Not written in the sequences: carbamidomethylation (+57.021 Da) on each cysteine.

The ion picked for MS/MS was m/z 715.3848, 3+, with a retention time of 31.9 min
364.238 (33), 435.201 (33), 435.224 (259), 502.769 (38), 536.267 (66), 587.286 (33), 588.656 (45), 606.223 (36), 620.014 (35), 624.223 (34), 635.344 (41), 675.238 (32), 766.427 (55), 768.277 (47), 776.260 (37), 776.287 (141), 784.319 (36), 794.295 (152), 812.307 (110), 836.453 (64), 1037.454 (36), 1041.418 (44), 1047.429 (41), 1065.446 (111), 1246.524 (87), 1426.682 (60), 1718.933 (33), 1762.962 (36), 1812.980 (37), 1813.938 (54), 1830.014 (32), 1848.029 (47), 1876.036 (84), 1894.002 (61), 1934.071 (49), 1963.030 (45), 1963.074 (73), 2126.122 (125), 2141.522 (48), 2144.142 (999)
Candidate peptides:
* HIISTTIGGKNGEPKQTISY, probability 0.75
* other, probability 0.25
Neutral mass: 2143.133 Da
Peak assignments:
364.238: b_3
635.344: b_6-H2O
836.453: y_7
1762.962: b_17
1876.036: b_18
1894.002: y_18
1963.074: b_19
2144.142: precursor

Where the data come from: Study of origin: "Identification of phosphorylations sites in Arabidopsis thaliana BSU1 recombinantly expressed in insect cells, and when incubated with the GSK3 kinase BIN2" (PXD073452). Organism of origin: Arabidopsis thaliana. enzyme=chymotrypsin.